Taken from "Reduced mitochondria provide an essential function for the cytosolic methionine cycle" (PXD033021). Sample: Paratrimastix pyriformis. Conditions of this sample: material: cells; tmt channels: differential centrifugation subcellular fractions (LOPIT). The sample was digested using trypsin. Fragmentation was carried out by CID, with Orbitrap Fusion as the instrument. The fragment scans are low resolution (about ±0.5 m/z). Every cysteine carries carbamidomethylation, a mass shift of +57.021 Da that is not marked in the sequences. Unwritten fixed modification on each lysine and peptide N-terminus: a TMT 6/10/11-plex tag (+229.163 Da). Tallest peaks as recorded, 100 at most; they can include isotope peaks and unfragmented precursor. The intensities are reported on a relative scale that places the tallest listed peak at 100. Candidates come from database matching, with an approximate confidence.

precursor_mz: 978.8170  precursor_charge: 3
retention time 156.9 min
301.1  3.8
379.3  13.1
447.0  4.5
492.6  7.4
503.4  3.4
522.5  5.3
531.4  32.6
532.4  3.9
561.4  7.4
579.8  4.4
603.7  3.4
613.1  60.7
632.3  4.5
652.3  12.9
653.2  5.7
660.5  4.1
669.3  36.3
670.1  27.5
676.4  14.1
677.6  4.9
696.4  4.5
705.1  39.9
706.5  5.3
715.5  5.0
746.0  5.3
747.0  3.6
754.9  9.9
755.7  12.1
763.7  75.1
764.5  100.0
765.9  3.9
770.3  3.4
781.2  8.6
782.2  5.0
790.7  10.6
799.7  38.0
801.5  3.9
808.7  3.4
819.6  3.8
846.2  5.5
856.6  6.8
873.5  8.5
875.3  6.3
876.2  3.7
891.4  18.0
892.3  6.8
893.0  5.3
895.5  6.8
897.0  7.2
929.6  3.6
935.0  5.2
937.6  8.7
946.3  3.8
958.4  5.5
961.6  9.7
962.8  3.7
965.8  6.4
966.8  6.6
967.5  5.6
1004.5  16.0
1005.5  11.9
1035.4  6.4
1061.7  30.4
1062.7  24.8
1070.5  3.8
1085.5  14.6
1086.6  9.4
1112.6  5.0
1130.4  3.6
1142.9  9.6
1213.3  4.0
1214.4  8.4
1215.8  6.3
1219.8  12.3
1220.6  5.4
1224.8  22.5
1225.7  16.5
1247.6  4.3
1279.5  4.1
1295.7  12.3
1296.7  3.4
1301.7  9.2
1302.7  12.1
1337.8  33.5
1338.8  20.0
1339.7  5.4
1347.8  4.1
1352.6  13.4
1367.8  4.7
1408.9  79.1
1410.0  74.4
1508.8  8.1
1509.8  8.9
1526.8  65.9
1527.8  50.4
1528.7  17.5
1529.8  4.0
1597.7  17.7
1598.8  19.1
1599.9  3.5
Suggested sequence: AFLDSQLGYLAPQSEW[Trp->Kynurenin]NECLFGR [strong]
Modified residues: oxidation to kynurenine on W16 | Elemental formula: C129[13C]4H197N32[15N]O40S | Calculated monoisotopic mass: 2933.4221 Da | Matched intensity: 62% | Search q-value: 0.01 | From protein: YgeY family selenium metabolism-linked hydrolase (PAPYR_7431, A0ABQ8UGZ3) | Protein's organism: Paratrimastix pyriformis | Residues whose order the peaks leave open: A1-L3, S5-Q6, N17-E18, C19-L20, G22-R23
Explained peaks:
379.3 y3
652.3 y5
895.5 y7
1085.5 y8
1214.4 y9
1301.7 y10
715.5 y11^2
1526.8 y12
1597.7 y13
799.7 y13^2
937.6 y15^2
561.4 b3
676.4 b4
891.4 b6
1004.5 b7
1061.7 b8
531.4 b8^2
1224.8 b9
613.1 b9^2
1337.8 b10
1408.9 b11
705.1 b11^2
1352.6 b21^2
873.5 b6-18
763.7 y12^2 or b5
653.2 y5+i
892.3 b6+i
1005.5 b7+i
1062.7 b8+i
1225.7 b9+i
1338.8 b10+i
1410.0 b11+i
1527.8 y12+i
1598.8 y13+i